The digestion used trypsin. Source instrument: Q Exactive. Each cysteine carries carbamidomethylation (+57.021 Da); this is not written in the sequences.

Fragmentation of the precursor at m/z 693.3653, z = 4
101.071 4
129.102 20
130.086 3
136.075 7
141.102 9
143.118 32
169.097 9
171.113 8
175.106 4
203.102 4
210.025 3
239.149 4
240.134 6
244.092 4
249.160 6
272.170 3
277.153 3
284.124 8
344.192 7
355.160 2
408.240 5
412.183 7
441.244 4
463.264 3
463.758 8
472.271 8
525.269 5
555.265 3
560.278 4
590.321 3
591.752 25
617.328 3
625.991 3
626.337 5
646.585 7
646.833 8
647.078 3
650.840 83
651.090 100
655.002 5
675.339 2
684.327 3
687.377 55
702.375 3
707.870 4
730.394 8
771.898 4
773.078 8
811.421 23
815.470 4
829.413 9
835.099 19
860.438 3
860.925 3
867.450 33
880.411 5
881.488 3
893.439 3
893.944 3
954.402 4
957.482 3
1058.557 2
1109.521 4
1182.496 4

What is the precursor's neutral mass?
2769.432 Da, obtained as 4 × (m/z − 1.00728).

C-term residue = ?
R, arginine.

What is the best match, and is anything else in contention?
  GLPADQILSRPTTAYQDQKPGTSGLR [0.99]

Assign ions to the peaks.
  101.071 Imm-Q
  136.075 Imm-Y
  143.118 a2
  171.113 b2
  284.124 int(PAD)
  344.192 y7 2+
  408.240 y8 2+
  412.183 int(PADQ)
  463.264 y9-H2O 2+
  463.758 y9-NH3 2+
  472.271 y9 2+
  525.269 int(PADQI)
  590.321 y6
  625.991 y17 3+
  650.840 y24 4+
  651.090 y24 4+ isotope
  655.002 y18 3+
  675.339 y12 2+
  687.377 y7
  730.394 y20 3+
  773.078 y21 3+
  811.421 y22 3+
  815.470 y8
  835.099 y23 3+
  860.438 y16 2+
  867.450 y24 3+
  1058.557 y10